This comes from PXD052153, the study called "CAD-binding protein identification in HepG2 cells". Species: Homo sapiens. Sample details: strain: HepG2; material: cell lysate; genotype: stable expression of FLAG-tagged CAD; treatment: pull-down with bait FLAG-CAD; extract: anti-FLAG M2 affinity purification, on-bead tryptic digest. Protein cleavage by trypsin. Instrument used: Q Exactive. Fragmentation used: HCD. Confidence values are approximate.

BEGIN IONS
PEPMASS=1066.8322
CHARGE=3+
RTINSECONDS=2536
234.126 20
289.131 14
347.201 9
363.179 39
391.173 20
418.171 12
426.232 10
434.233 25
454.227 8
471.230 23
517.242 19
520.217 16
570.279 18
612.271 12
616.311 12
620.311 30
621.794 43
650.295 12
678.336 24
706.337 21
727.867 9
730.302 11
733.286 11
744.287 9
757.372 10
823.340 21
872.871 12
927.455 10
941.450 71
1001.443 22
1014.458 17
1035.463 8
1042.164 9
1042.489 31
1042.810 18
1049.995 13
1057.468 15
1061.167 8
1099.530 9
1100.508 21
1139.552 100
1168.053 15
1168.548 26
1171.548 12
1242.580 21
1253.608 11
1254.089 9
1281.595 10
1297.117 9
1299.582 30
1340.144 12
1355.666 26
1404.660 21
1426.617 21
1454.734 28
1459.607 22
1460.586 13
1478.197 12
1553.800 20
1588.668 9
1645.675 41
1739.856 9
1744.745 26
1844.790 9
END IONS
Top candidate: [+57.0215]-WFESSGIHVAALVVGEC[+57.0215]C[+57.0215]PTPSHWSATR - high, 85%
Modifications: carbamidomethylation on the N-terminus, carbamidomethylation on C17 and carbamidomethylation on C18
Calculated mass: 3197.4811 Da
Precursor mass error: -2.0 ppm
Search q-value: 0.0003
Source protein: Multifunctional protein CAD (CAD, P27708)
Position in protein: 75-102
Marked peaks:
1139.552	y10
941.450	y8
621.794	b11(2+)
1645.675	y14
363.179	a2
1042.489	y9
1299.582	y11
620.311	y5
1454.734	b13
1355.666	b12
1168.548	y21(2+)+i
1744.745	y15
434.233	y4
678.336	b12(2+)
471.230	y8(2+)
1001.443	b8
1459.607	y12
823.340	y14(2+)
1404.660	y26(2+)
1100.508	b9
1242.580	b11
1553.800	b14
391.173	b2
570.279	y10(2+)
1014.458	y18(2+)
520.217	b3
1168.053	y21(2+)
1049.995	y19(2+)
1340.144	y25(2+)
650.295	y11(2+)
872.871	y15(2+)
1171.548	b10
1478.197	y27(2+)
730.302	y12(2+)
733.286	b6-H2O
757.372	y6
727.867	b13(2+)
347.201	y3
1588.668	y13
1099.530	y20(2+)
1739.856	b16